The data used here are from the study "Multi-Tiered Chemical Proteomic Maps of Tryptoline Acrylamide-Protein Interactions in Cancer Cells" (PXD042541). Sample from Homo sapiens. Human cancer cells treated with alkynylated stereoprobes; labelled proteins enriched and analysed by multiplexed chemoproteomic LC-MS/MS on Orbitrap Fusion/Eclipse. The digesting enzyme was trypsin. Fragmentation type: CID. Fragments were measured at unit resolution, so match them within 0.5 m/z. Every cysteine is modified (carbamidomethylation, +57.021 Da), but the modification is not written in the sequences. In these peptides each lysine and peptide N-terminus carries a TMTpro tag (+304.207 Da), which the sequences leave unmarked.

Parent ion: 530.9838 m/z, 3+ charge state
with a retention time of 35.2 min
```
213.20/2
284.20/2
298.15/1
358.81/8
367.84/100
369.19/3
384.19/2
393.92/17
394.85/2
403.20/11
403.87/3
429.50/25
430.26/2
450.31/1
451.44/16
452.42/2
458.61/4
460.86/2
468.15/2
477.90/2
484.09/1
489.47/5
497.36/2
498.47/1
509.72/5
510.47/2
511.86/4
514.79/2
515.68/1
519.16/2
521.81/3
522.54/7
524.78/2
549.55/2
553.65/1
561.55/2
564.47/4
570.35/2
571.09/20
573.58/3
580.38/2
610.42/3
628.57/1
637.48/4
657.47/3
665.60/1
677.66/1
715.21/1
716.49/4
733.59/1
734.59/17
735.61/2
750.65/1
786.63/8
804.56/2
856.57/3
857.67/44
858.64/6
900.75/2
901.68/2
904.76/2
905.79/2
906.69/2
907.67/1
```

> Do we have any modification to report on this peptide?
No, none to report.

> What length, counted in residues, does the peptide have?
Length: 10 residues.

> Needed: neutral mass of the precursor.
Computed: 1589.930 Da. Method: (m/z − 1.00728) × 3.

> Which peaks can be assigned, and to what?
  451.44 y1 +K
  522.54 y2 +A
  637.48 y3 +D
  734.59 y4 +P
  367.84 y4²⁺
  403.20 y5²⁺ +A
  468.15 y6²⁺ +E
  489.47 b2 +IA
  657.47 b4 +PA
  786.63 b5 +E
  393.92 b5²⁺
  857.67 b6 +A
  429.50 b6²⁺
  571.09 b9²⁺ +PDA
  716.49 y4-H2O
  452.42 y1 M+1
  735.61 y4 M+1
  858.64 b6 M+1

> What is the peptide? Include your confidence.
{"IAPAEAPDAK": 0.99}

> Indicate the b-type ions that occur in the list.
b2, b4, b5, b6 and b9.